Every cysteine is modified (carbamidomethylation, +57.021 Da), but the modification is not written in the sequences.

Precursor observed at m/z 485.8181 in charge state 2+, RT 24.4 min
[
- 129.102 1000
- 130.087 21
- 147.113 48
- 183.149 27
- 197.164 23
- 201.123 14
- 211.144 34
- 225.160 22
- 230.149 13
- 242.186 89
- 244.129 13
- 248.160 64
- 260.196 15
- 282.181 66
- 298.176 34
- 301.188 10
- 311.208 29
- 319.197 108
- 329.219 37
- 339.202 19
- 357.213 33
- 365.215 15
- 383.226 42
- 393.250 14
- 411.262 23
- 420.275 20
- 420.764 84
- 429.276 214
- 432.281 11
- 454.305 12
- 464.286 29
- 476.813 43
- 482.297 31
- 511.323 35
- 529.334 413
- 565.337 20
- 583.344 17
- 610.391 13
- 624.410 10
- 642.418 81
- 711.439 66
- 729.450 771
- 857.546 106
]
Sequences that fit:
  IKSLPIATK (99%)
PTMs: none
Chemical formula: C45H83N11O12
Mass error: -0.6 ppm
Peak labels:
[
- 129.102 1000 = y1-H2O
- 130.087 21 = y1-NH3
- 147.113 48 = y1
- 183.149 27 = internal LP-CO
- 197.164 23 = ?
- 201.123 14 = internal SL
- 211.144 34 = internal LP
- 225.160 22 = b2-NH3
- 230.149 13 = y2-H2O
- 242.186 89 = b2
- 244.129 13 = ?
- 248.160 64 = y2
- 260.196 15 = ?
- 282.181 66 = internal PIA
- 298.176 34 = internal SLP
- 301.188 10 = y3-H2O
- 311.208 29 = b3-H2O
- 319.197 108 = y3
- 329.219 37 = b3
- 339.202 19 = ?
- 357.213 33 = ?
- 365.215 15 = ?
- 383.226 42 = internal PIAT
- 393.250 14 = ?
- 411.262 23 = internal SLPI
- 420.275 20 = y8-H2O^2
- 420.764 84 = y8-NH3^2
- 429.276 214 = y8^2
- 432.281 11 = y4
- 454.305 12 = ?
- 464.286 29 = ?
- 476.813 43 = precursor-H2O^2
- 482.297 31 = ?
- 511.323 35 = y5-H2O
- 529.334 413 = y5
- 565.337 20 = ?
- 583.344 17 = ?
- 610.391 13 = ?
- 624.410 10 = y6-H2O
- 642.418 81 = y6
- 711.439 66 = y7-H2O
- 729.450 771 = y7
- 857.546 106 = y8
]

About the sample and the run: Sample conditions: run type: standard. Note that fragmentation was by HCD. Source: synthetic peptides.